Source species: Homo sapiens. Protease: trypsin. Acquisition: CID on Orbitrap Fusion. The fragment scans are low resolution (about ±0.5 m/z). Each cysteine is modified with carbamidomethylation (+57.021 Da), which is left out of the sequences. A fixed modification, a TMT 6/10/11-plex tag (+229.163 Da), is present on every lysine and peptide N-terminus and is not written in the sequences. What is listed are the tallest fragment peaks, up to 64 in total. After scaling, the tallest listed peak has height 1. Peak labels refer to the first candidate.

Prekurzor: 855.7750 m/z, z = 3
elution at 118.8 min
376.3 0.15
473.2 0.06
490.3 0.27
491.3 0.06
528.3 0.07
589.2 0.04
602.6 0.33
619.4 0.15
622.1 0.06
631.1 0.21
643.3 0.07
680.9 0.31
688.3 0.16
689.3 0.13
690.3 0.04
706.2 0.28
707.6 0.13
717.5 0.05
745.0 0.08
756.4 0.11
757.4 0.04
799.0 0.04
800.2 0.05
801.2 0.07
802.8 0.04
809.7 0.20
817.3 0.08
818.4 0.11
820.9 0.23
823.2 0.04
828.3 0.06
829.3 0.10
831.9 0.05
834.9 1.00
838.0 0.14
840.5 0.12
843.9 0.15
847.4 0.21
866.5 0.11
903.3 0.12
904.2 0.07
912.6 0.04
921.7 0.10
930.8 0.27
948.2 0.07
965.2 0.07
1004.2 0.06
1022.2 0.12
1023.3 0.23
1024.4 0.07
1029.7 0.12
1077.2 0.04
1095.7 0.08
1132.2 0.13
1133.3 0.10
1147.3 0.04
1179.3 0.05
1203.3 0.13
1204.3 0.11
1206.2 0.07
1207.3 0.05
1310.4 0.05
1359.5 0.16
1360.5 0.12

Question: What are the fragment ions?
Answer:
| m/z | ion |
|---|---|
| 376.3 | y1 |
| 490.3 | y2 |
| 619.4 | y3 |
| 706.2 | y4 |
| 948.2 | y6 |
| 1077.2 | y7 |
| 717.5 | y11 2+ |
| 831.9 | y13 2+ |
| 528.3 | b3 |
| 643.3 | b4 |
| 756.4 | b5 |
| 903.3 | b6 |
| 1004.2 | b7 |
| 1132.2 | b8 |
| 602.6 | b9 2+ |
| 631.1 | b10 2+ |
| 1359.5 | b11 |
| 745.0 | b12 2+ |
| 809.7 | b13 2+ |
| 930.8 | b15 2+ |
| 688.3 | y4-H2O |
| 817.3 | y5-H2O |
| 491.3 | y2 13C |
| 757.4 | b5 13C |
| 904.2 | b6 13C |
| 1133.3 | b8 13C |
| 1360.5 | b11 13C |

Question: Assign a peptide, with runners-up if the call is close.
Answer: NIADLM[Oxidation]TQAGVEELESENK
P(correct): 99%